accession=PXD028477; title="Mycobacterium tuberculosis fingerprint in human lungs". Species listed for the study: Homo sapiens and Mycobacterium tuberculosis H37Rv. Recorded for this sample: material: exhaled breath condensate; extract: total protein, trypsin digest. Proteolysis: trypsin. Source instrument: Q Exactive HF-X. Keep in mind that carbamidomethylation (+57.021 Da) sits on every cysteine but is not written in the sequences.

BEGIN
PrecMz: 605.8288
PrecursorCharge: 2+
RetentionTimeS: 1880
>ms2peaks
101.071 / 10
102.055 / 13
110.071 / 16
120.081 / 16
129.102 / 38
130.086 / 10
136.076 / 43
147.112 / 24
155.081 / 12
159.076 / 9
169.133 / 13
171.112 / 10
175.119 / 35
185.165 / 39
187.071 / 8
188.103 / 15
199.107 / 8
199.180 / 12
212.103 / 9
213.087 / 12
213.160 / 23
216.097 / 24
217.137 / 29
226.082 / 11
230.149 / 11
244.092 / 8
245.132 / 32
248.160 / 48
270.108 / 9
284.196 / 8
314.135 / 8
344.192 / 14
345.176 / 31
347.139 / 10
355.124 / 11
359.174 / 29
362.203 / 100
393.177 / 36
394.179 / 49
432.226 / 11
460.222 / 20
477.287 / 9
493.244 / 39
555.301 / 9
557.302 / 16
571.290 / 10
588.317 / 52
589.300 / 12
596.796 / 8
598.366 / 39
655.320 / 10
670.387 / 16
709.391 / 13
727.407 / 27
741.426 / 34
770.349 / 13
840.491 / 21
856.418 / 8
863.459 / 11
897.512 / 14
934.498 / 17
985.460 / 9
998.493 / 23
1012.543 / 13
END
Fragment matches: y1 +R = 175.12, y5 = 557.30, y6 +L = 670.39, y7 +A = 741.43, y8 +V = 840.49, y9 +G = 897.51, y10 +D = 1012.54, y11++ +P = 555.30, b2 +TP = 199.11, b3 +D = 314.14, a2 = 171.11, immonium E = 102.06
Candidates:
  TPDGVALGEPVR [90%]
PTMs: none; Formula: C52H87N15O18; Calculated monoisotopic mass: 1209.6354 Da; Mass error: +6.4 ppm; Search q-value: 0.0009; Species: Mycobacterium tuberculosis